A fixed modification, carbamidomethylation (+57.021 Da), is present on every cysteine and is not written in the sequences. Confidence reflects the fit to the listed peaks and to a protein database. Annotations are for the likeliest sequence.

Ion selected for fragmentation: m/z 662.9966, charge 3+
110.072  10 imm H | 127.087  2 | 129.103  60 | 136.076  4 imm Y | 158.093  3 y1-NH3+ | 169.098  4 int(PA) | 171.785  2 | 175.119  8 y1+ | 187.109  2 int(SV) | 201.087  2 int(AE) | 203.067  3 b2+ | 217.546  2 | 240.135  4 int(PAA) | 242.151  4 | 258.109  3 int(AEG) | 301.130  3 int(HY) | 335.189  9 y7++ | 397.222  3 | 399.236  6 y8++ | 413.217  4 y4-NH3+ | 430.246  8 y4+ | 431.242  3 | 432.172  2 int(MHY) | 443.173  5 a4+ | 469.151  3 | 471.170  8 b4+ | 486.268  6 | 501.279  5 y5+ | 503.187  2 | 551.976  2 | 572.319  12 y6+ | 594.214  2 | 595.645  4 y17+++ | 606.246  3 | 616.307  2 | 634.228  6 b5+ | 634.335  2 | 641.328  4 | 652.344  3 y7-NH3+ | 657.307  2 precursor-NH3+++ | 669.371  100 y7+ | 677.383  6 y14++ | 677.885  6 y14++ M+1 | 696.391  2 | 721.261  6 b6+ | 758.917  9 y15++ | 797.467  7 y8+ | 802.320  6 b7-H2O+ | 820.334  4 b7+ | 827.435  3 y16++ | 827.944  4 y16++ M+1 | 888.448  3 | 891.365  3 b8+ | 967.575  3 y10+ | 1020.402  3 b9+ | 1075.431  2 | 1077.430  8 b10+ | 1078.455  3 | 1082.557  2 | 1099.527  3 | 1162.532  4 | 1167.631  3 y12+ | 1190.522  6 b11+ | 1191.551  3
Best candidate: SDMHYSVAEGLKPAAPSAR
Match probability: 99%
Elemental formula: C85H135N25O28S
Monoisotopic mass: 1985.9629 Da
Precursor error: +2.5 ppm
Protein match: B-cell lymphoma 6 protein (BCL6, P41182)
Position in protein: 271-289
Protein's organism: Homo sapiens
Measured neutral mass: 1985.968 Da
Order not fixed by the main ion series: S1-D2, P16-A18

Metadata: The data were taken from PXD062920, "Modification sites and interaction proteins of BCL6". organism=Homo sapiens. Experimental condition: material: BCL6 immunocomplex gel band; extract: BCL6 immunoprecipitation, in-gel trypsin digest; treatment: bait: BCL6. The sample was digested using trypsin. Instrument = Orbitrap Fusion Lumos; fragmentation = HCD.